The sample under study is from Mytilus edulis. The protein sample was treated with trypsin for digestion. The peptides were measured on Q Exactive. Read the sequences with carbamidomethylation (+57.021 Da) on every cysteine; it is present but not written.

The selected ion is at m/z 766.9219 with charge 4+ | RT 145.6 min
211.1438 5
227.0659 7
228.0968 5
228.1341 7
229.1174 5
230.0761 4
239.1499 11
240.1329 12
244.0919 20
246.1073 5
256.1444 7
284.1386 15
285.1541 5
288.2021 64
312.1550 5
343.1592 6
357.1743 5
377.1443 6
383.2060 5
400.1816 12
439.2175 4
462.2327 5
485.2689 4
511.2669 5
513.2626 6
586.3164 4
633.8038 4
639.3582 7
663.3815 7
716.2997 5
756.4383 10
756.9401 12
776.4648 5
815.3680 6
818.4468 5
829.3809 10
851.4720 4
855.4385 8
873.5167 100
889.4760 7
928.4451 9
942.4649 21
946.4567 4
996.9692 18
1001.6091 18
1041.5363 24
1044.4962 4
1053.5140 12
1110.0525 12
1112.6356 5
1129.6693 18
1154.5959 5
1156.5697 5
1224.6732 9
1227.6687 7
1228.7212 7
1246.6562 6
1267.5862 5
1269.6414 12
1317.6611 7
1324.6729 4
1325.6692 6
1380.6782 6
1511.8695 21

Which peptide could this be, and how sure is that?
GVQDIVSGEGTHFLIPWVQKPIIFDIR
How sure: 99%

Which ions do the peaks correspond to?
{"211.1438": "internal-IP", "228.1341": "internal-VQ", "229.1174": "internal-DI", "244.0919": "internal-QD", "256.1444": "internal-PW-CO", "284.1386": "internal-PW", "285.1541": "b3", "288.2021": "y2", "343.1592": "internal-VQD", "357.1743": "internal-QDI", "383.2060": "internal-PWV", "400.1816": "b4", "485.2689": "a5", "511.2669": "internal-PWVQ", "513.2626": "b5", "639.3582": "internal-PWVQK", "663.3815": "y5", "756.4383": "y12²⁺", "756.9401": "y12²⁺ 13C", "776.4648": "y6", "818.4468": "y21³⁺", "851.4720": "y22³⁺", "873.5167": "y7", "1001.6091": "y8", "1112.6356": "y9-NH3", "1129.6693": "y9", "1511.8695": "y12"}
Further peaks fit a co-eluting peptide: SGTIFDNILITDDESKAEEVGKELWEK [z=4] - b3 246.1073, y3 462.2327, y7 889.4760, y11 1317.6611